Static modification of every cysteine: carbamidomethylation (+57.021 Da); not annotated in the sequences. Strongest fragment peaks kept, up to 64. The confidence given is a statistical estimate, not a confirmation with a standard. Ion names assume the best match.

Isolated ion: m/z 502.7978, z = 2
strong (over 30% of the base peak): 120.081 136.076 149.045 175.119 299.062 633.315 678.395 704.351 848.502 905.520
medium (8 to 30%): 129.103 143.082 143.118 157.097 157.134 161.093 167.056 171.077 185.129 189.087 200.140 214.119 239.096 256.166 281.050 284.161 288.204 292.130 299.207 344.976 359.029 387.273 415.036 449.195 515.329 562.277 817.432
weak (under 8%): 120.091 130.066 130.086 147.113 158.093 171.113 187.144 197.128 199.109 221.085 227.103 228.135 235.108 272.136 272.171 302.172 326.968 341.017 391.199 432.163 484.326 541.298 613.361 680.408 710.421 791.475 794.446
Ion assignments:
175.119,y1 +R
288.204,y2 +I
387.273,y3 +V
515.329,y4 +Q
678.395,y5 +Y
791.475,y6 +I
848.502,y7 +G
905.520,y8 +G
157.097,b2 +VG
214.119,b3 +G
158.093,y1-NH3
129.103,a2
228.135,internal GGI
391.199,internal YQV
136.076,Imm-Y
Proposed sequence: VGGIYQVIR - 0.99
Modifications: none
Monoisotopic mass: 1003.5815 Da
Error: -0.4 ppm
Matched intensity: 37%
Bonds covered: 8 of 8
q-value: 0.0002
Residues whose order the peaks leave open: none

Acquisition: Proteolysis was carried out with trypsin. The spectra were recorded on Q Exactive HF.